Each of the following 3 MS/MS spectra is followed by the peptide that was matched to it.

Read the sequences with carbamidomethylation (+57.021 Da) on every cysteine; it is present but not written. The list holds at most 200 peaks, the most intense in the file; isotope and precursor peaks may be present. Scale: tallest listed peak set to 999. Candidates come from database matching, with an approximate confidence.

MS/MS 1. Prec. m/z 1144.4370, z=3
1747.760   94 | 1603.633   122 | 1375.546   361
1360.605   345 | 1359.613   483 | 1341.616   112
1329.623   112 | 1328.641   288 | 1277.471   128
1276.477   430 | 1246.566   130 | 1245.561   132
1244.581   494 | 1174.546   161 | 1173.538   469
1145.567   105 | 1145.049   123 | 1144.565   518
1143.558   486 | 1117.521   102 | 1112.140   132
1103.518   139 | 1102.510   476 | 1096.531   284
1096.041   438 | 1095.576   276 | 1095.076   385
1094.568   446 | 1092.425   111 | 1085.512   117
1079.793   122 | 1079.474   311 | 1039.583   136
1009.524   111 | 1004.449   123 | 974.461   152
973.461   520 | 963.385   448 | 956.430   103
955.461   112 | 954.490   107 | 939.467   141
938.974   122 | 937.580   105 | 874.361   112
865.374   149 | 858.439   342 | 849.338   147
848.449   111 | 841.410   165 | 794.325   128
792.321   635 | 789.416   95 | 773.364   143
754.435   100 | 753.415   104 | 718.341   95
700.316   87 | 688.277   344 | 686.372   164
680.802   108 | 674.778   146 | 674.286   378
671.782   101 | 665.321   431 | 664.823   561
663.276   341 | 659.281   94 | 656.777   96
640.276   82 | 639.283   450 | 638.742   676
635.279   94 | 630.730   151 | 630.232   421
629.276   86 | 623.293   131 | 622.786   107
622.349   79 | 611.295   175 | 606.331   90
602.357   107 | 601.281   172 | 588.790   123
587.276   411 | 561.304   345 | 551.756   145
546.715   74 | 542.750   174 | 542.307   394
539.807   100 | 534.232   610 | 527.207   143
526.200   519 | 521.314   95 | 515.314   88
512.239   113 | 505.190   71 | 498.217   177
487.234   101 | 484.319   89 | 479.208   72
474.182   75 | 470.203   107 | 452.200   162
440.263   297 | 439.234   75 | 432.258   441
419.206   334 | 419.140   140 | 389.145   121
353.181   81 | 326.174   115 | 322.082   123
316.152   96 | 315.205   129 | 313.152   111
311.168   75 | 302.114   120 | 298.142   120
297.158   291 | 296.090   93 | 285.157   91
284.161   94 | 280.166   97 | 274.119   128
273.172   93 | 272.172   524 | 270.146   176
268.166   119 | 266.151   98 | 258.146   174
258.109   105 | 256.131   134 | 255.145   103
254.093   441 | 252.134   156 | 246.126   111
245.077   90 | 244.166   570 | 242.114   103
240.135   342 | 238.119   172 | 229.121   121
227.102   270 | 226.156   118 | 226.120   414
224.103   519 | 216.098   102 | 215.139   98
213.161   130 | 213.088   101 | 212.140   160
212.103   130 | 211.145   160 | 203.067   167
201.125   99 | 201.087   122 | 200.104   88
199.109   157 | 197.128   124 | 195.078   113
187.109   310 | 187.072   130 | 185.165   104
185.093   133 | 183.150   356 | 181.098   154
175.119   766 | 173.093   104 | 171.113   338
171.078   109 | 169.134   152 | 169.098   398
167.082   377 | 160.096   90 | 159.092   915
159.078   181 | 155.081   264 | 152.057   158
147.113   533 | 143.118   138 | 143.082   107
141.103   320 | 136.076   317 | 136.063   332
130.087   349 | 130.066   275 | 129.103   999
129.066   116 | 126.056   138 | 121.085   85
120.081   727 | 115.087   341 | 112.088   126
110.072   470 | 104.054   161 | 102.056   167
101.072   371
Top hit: RFDDEEGNES(ph)DVLDSWDAAEDS(ph)EVEREK (very high, 99%)
Precursor mass error: -4.2 ppm
Marked peaks:
m/z 129.103: y_1-H2O
m/z 159.092: Imm-W
m/z 120.081: Imm-F
m/z 638.742: b_11-H3PO4^2
m/z 792.321: b_6
m/z 534.232: b_4
m/z 147.113: y_1
m/z 973.461: y_8-H3PO4
m/z 1244.581: y_11-H3PO4
m/z 1359.613: y_12-H3PO4
m/z 1102.510: y_9-H3PO4
m/z 1173.538: y_10-H3PO4
m/z 963.385: b_8
m/z 432.258: y_3
m/z 1276.477: b_11-H3PO4
m/z 587.276: y_10-H3PO4^2
m/z 1375.546: b_12-H3PO4
m/z 130.087: y_1-NH3
m/z 1360.605: y_12-H3PO4+i
m/z 561.304: y_4
m/z 688.277: b_12-H3PO4^2
m/z 858.439: y_7-H3PO4
m/z 663.276: b_5
m/z 419.206: b_3
m/z 130.066: y_2-NH3^2
m/z 258.146: y_2-H2O
m/z 102.056: Imm-E
m/z 1174.546: y_10-H3PO4+i
m/z 974.461: y_8-H3PO4+i
m/z 849.338: b_7
m/z 551.756: y_9-H3PO4^2
m/z 1103.518: y_9-H3PO4+i
m/z 1277.471: b_11-H3PO4+i
m/z 112.088: Imm-R-NH3
m/z 389.145: int(DSW)
m/z 298.142: int(LDS-H2O)
m/z 1092.425: b_9
m/z 258.109: int(DAA)
m/z 671.782: y_11^2
m/z 487.234: y_8-H3PO4^2
m/z 316.152: int(LDS)
m/z 789.416: y_6
m/z 1747.760: y_15-H3PO4
m/z 635.279: a_5
m/z 160.096: Imm-W+i
m/z 121.085: Imm-F+i
m/z 546.715: b_9^2

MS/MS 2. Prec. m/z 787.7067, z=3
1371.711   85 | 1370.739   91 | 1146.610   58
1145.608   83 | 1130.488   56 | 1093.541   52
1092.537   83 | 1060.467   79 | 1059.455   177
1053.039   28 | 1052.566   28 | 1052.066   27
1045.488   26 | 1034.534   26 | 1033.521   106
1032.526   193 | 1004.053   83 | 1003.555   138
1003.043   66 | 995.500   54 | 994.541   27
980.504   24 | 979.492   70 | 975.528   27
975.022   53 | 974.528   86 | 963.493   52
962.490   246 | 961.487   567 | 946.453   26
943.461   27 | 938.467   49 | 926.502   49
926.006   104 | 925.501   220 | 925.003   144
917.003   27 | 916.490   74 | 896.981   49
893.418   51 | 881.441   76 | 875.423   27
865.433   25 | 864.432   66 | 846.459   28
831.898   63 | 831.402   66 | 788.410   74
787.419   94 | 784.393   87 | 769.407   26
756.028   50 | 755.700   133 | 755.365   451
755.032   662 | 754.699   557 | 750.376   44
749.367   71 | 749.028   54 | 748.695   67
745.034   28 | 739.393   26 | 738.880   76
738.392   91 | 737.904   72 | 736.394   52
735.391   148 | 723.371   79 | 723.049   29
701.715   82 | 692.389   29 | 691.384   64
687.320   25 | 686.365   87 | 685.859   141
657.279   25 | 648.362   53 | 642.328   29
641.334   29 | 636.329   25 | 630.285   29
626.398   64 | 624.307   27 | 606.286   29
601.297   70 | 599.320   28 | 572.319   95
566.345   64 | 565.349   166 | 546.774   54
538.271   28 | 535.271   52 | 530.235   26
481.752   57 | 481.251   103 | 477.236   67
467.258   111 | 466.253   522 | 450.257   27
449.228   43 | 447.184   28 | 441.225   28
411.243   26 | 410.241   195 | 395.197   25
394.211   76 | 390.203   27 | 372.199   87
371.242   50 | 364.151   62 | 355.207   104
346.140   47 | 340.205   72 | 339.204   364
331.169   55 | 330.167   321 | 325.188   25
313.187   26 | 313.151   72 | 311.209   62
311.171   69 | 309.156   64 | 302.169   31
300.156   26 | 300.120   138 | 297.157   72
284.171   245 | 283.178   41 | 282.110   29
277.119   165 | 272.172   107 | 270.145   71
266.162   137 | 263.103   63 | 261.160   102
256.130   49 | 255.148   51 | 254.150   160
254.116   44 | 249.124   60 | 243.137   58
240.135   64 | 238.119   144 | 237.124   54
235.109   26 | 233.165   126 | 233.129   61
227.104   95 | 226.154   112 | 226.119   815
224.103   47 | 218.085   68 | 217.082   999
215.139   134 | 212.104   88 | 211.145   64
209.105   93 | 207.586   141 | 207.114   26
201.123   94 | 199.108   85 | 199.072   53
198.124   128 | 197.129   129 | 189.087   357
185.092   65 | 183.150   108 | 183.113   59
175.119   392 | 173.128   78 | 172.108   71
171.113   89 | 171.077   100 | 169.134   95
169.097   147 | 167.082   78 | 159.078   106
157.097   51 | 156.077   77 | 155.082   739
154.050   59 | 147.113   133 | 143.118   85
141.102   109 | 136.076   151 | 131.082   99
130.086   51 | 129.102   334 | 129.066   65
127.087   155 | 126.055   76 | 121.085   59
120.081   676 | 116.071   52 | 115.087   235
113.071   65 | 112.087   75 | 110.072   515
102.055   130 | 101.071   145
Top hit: SELFESTVPQIAPESLS(ph)PGHR (high, 85%) / SELFESTVPQIAPES(ph)LSPGHR (very low, 10%)
Precursor mass error: -2.8 ppm
Marked peaks (first sequence):
m/z 217.082: b_2
m/z 120.081: Imm-F
m/z 961.487: y_9-H3PO4
m/z 466.253: y_4
m/z 110.072: Imm-H
m/z 175.119: y_1
m/z 339.204: int(PQI)
m/z 189.087: a_2
m/z 330.167: b_3
m/z 962.490: y_9-H3PO4+i
m/z 410.241: int(PQIA)
m/z 1032.526: y_10-H3PO4
m/z 1059.455: y_9
m/z 735.391: y_7-H3PO4
m/z 101.071: Imm-Q
m/z 685.859: y_13-H3PO4^2
m/z 102.055: Imm-E
m/z 467.258: y_4+i
m/z 1033.521: y_10-H3PO4+i
m/z 481.251: y_9-H3PO4^2
m/z 686.365: y_13-H3PO4^2+i
m/z 784.393: y_14^2
m/z 1145.608: y_11-H3PO4
m/z 1060.467: y_9+i
m/z 112.087: Imm-R-NH3
m/z 340.205: int(PQI)+i
m/z 218.085: b_2+i
m/z 477.236: b_4
m/z 864.432: y_8-H3PO4
m/z 364.151: int(FES)
m/z 121.085: Imm-F+i
m/z 1146.610: y_11-H3PO4+i
m/z 481.752: y_9-H3PO4^2+i
m/z 331.169: b_3+i
m/z 648.362: y_6-H3PO4
m/z 199.072: b_2-H2O
m/z 736.394: y_7-H3PO4+i
m/z 535.271: y_5-H3PO4
m/z 963.493: y_9-H3PO4+2i
m/z 893.418: b_8
m/z 346.140: int(FES-H2O)
m/z 449.228: y_4-NH3
m/z 302.169: a_3
m/z 875.423: b_8-H2O
m/z 390.203: int(ELF)
m/z 313.187: int(QIA)
m/z 530.235: y_9^2
m/z 411.243: int(PQIA)+i
m/z 865.433: a_8
m/z 325.188: int(VPQ)

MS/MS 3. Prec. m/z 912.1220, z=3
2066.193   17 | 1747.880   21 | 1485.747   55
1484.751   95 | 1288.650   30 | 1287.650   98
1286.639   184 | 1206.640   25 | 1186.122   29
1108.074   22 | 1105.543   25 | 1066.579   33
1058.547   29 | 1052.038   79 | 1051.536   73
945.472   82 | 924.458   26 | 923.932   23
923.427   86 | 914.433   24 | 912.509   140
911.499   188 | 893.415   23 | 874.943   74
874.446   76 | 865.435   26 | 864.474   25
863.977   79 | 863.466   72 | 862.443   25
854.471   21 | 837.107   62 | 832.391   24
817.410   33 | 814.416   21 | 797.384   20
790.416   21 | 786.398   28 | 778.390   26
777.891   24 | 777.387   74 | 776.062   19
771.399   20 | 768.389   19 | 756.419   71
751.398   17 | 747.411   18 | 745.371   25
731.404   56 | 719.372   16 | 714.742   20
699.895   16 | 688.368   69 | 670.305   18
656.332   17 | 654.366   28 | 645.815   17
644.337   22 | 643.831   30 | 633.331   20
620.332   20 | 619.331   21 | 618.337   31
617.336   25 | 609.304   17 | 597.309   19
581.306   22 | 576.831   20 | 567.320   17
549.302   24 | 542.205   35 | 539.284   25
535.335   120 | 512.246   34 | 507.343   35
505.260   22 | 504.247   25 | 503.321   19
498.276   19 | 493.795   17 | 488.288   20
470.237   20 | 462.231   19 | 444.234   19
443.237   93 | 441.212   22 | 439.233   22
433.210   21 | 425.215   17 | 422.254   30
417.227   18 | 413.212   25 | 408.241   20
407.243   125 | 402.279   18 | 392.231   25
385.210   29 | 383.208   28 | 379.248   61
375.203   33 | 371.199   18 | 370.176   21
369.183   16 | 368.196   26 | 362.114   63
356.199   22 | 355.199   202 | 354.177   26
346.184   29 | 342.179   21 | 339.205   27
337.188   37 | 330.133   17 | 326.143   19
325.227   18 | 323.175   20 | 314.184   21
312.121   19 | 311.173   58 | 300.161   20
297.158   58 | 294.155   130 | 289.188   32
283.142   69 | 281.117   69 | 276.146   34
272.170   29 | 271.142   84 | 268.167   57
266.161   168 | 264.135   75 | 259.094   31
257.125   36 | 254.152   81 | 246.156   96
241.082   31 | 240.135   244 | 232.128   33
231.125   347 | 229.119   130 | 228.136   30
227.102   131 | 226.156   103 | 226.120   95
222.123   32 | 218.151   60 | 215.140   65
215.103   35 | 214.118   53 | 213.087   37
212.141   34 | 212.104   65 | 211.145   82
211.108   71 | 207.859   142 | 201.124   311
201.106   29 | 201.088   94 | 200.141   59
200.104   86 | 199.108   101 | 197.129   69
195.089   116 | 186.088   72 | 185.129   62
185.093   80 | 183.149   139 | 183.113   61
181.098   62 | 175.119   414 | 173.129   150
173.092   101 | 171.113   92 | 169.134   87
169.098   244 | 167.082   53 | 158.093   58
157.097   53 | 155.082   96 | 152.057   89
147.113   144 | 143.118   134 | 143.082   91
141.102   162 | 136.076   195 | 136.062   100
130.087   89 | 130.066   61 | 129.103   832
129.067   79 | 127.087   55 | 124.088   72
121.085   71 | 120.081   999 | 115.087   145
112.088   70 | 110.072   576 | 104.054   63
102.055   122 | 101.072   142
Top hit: KHGVIPEKPPS(ph)PTPMIQEAIEEAR (high, 85%) / KHGVIPEKPPSPT(ph)PMIQEAIEEAR (very low, 15%)
Precursor mass error: -4.4 ppm
Marked peaks (first sequence):
m/z 110.072: Imm-H
m/z 175.119: y_1
m/z 355.199: int(PEK)
m/z 1286.639: y_11
m/z 266.161: b_2
m/z 101.072: Imm-Q
m/z 294.155: int(HGV)
m/z 407.243: int(HGVI)
m/z 102.055: Imm-E
m/z 535.335: b_5
m/z 1287.650: y_11+i
m/z 246.156: y_2
m/z 1484.751: y_13
m/z 923.427: y_16^2
m/z 945.472: y_8
m/z 1052.038: y_19-H3PO4^2+i
m/z 874.446: y_16-H3PO4^2
m/z 874.943: y_16-H3PO4^2+i
m/z 777.387: y_14-H3PO4^2
m/z 1051.536: y_19-H3PO4^2
m/z 112.088: Imm-R-NH3
m/z 688.368: y_6
m/z 362.114: int(PPS(ph))
m/z 104.054: Imm-M
m/z 158.093: y_1-NH3
m/z 268.167: b_5^2
m/z 1485.747: y_13+i
m/z 337.188: int(PEK-H2O)
m/z 507.343: a_5
m/z 817.410: y_7
m/z 375.203: y_3
m/z 643.831: y_11^2
m/z 1288.650: y_11+2i
m/z 422.254: b_4
m/z 1058.547: y_9
m/z 1186.122: y_22-H3PO4^2
m/z 778.390: y_14-H3PO4^2+2i
m/z 504.247: y_4
m/z 617.336: y_5
m/z 914.433: y_16-H2O^2
m/z 777.891: y_14-H3PO4^2+i
m/z 549.302: int(PEKPP)
m/z 923.932: y_16^2+i
m/z 1108.074: y_20-H3PO4^2
m/z 356.199: int(PEK)+i
m/z 644.337: y_11^2+i
m/z 1747.880: y_16-H3PO4
m/z 576.831: b_11-H3PO4^2
m/z 300.161: y_5-H2O^2
m/z 493.795: b_9^2

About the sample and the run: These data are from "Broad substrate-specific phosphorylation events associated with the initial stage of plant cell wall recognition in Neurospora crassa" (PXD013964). Material from Neurospora crassa was analysed. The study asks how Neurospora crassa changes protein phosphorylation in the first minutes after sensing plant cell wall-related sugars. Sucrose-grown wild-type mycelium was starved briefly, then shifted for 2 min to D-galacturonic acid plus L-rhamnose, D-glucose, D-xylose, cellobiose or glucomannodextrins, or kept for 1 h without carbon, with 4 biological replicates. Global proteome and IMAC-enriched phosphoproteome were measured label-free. Sample conditions: strain: FGSC 2489; genotype: wild type; medium: Vogel's salts, pre-grown on 2% sucrose; treatment: D-glucose; dose: 2 mM; time: 2 minute; extract: IMAC phosphopeptide enrichment. Proteins were cut into peptides with trypsin. The spectra were recorded on Q Exactive.